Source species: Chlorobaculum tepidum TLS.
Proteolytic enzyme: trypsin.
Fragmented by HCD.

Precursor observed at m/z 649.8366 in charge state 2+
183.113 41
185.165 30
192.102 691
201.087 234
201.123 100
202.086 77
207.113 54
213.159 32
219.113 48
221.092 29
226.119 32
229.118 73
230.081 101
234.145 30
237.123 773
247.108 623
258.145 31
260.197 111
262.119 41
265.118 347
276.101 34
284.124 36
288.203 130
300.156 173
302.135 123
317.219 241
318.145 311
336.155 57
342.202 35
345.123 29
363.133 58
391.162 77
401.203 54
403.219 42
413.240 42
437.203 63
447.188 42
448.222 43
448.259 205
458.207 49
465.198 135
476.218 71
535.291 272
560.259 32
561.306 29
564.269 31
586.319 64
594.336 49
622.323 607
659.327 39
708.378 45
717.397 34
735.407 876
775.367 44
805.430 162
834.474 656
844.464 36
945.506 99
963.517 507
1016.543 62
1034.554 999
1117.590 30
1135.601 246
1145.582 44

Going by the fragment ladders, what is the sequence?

Neutral precursor mass: 1297.659 Da, from m/z 649.8366 at charge 2+.

y series, C-terminal residue first, counted from water plus a proton (19.018):
y2 260.197: +241.179 = possibly K + L/I
y3 317.219: +57.022 = G
y4 448.259: +131.040 = M
y5 535.291: +87.032 = S
y6 622.323: +87.032 = S
y7 735.407: +113.084 = L/I
y8 834.474: +99.067 = V
y9 963.517: +129.043 = E
y10 1034.554: +71.037 = A
y11 1135.601: +101.047 = T
How far from the last y ion to MH+? 163.06 = Y

Stepping through the b ions from the N-terminus, beginning from a proton (1.007):
b2 265.118: +264.111 = possibly T + Y
b3 336.155: +71.037 = A
b4 465.198: +129.043 = E
b5 564.269: +99.071 = V

Result: YTAEVLSSMG<gap 241.179>, incomplete where a mass is shown. Mass does not tell L from I, so L stands for either.

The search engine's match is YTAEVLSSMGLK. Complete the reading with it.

LK accounts for the 241.179 gap (calc. 241.179).
Total: 1297.659 Da calculated, 1297.659 Da from the precursor.

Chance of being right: 0.99
Peak annotations: int(LS-H2O) at 183.113, int(VL-CO) at 185.165, int(AE) at 201.087, int(LS) at 201.123, int(VL) at 213.159, int(EV) at 229.118, a2 at 237.123, b2-H2O at 247.108, y2 at 260.197, b2 at 265.118, int(SMG) at 276.101, int(TAE-H2O) at 284.124, int(AEV) at 300.156, int(TAE) at 302.135, y3 at 317.219, b3-H2O at 318.145, b3 at 336.155, int(EVL) at 342.202, int(SSMG) at 363.133, int(TAEV) at 401.203, int(AEVL) at 413.240, a4 at 437.203, b4-H2O at 447.188, y4 at 448.259, b4 at 465.198, y5 at 535.291, b5 at 564.269, y6 at 622.323, y7-H2O at 717.397, y7 at 735.407, y8 at 834.474, y9-H2O at 945.506, y9 at 963.517, y10-H2O at 1016.543, y10 at 1034.554, y11-H2O at 1117.590, y11 at 1135.601